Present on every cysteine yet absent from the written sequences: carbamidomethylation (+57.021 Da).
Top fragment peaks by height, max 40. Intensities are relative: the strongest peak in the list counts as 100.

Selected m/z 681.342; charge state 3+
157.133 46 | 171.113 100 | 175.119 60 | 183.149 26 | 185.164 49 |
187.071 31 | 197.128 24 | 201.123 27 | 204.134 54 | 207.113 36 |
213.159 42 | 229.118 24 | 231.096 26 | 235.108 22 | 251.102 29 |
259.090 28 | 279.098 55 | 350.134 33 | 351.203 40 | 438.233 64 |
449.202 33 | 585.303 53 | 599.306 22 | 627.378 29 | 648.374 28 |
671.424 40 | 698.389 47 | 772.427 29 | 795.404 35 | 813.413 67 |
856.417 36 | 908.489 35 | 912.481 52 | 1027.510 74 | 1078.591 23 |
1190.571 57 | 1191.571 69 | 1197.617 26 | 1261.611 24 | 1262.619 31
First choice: ADVTDKGTLDGLFDATFAGK
Est. probability: 0.60
Competing matches: another sequence or form - 0.40
Explained peaks: b2 (187.07) | y2 (204.13) | y8 (856.42)

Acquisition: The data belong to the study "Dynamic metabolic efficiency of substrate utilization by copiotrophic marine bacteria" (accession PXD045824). Organisms in this study: Alteromonas macleodii and Ruegeria pomeroyi DSS-3. The sample: strain: DSS-3; material: cells; medium: acetate. Protein digestion was performed with trypsin. Instrument used: Orbitrap Fusion.